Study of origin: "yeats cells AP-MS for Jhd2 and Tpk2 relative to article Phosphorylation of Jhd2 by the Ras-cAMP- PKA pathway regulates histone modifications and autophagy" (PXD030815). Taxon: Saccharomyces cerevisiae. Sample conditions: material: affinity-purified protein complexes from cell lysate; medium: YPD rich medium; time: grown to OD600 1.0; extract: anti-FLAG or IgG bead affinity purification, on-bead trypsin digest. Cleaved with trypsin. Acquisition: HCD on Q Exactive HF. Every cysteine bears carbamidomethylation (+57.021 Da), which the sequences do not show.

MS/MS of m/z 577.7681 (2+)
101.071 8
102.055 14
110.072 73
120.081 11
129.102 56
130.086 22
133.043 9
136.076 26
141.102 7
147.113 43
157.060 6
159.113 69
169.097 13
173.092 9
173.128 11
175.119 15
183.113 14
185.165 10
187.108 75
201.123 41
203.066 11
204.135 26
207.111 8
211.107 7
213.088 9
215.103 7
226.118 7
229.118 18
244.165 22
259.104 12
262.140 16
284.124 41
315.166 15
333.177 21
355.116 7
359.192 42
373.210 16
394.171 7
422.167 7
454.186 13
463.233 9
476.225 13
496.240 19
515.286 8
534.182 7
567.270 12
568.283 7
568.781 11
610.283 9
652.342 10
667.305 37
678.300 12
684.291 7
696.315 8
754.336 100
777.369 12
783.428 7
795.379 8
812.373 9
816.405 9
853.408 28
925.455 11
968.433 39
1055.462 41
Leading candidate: VSDVSGNYEGK, probability 0.99
Chemical formula: C48H75N13O20
Calculated monoisotopic mass: 1153.5251 Da
Precursor error: -3.0 ppm
Cleavages seen: 10 of 10
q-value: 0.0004
Source protein: Clustered mitochondria protein 1 (CLU1, Q03690)
Protein positions: 433-443
Protein's organism: Saccharomyces cerevisiae
Neutral mass: 1153.522 Da
Termini: one end was not made by the enzyme
Order not shown by the fragments: none
Ions assigned: 147.11 y1, 204.14 y2, 333.18 y3, 496.24 y4, 610.28 y5, 667.31 y6, 754.34 y7, 853.41 y8, 968.43 y9, 1055.46 y10, 187.11 b2, 129.10 y1-H2O, 130.09 y1-NH3, 315.17 y3-H2O, 169.10 b2-H2O, 284.12 b3-H2O, 159.11 a2, 203.07 internal SD, 215.10 internal DV, 259.10 internal SGN, 422.17 internal SGNY, 102.06 imm E, 136.08 imm Y